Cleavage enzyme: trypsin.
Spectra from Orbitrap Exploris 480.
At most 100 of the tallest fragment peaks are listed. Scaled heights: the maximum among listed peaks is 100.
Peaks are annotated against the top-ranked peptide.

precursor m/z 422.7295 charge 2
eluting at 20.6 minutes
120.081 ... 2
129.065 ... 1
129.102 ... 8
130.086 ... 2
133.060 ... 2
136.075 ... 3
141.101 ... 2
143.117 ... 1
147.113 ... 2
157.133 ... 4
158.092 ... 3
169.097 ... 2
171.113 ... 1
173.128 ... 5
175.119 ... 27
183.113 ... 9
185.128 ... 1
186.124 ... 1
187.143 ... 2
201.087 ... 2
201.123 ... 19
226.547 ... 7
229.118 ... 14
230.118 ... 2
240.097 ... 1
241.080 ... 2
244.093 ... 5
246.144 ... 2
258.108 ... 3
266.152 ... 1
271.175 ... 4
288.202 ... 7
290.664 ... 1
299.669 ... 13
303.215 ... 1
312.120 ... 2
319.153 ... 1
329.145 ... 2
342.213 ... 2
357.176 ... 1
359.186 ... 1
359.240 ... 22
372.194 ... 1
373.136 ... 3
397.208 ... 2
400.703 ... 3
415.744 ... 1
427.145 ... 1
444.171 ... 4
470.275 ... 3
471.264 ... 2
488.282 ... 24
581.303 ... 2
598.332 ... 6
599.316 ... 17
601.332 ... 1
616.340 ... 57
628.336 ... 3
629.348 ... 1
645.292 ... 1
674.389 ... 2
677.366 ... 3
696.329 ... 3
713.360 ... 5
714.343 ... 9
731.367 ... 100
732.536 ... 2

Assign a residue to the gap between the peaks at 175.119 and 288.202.
The peaks are 113.083 apart, matching leucine or isoleucine (L/I) with residue mass 113.084.

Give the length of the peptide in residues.
A total of 7 residues.

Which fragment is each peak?
  175.119 y1
  288.202 y2
  359.240 y3
  488.282 y4
  616.340 y5
  731.367 y6
  229.118 b2
  357.176 b3
  158.092 y1-NH3
  271.175 y2-NH3
  342.213 y3-NH3
  470.275 y4-H2O
  598.332 y5-H2O
  599.316 y5-NH3
  299.669 y5-H2O++
  713.360 y6-H2O
  714.343 y6-NH3
  201.123 a2
  157.133 int(AI-CO)
  185.128 int(AI)
  201.087 int(EA)
  240.097 int(QE-H2O)
  244.093 int(DQ)
  258.108 int(QE)
  329.145 int(QEA)
  373.136 int(DQE)
  444.171 int(DQEA)

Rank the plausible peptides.
1) IDQEAIR - firm, 99%